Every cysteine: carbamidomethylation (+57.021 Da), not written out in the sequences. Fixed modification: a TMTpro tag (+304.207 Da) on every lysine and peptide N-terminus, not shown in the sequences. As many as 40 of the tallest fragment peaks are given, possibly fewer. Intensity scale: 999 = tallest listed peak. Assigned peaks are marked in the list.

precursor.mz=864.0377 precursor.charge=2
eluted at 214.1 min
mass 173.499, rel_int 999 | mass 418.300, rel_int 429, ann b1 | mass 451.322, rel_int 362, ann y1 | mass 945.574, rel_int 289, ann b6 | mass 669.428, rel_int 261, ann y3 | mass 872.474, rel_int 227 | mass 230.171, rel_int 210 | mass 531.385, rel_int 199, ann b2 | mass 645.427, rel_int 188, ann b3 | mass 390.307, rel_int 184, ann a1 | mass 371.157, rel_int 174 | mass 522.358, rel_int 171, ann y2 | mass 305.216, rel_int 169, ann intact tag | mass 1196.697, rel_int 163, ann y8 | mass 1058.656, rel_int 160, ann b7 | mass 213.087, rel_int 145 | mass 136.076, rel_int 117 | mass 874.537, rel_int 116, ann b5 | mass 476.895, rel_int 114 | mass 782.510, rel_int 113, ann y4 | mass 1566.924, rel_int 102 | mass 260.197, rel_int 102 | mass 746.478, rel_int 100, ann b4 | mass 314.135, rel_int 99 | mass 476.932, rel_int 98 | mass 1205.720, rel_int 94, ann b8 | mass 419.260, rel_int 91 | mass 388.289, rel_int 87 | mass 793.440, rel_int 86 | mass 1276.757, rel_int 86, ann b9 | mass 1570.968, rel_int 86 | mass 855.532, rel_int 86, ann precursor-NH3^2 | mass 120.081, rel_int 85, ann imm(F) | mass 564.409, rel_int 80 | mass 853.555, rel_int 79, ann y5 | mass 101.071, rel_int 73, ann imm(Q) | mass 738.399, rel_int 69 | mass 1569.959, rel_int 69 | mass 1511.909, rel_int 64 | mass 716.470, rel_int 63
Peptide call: LINTQAIFAK
Match confidence: 99%
PTMs: only the fixed ones; Calculated mass: 1726.0638 Da; Backbone bonds with an ion: 9 of 9; Source protein: Deoxyhypusine synthase (Dhps, Q3TXU5); Residues: 265-274; Species: Mus musculus; Observed mass: 1726.061 Da

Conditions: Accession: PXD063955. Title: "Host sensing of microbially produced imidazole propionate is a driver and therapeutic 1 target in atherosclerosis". Origin (species): Mus musculus. Peptides were produced with trypsin as the protease. MS instrument: Orbitrap Fusion | fragmentation: HCD.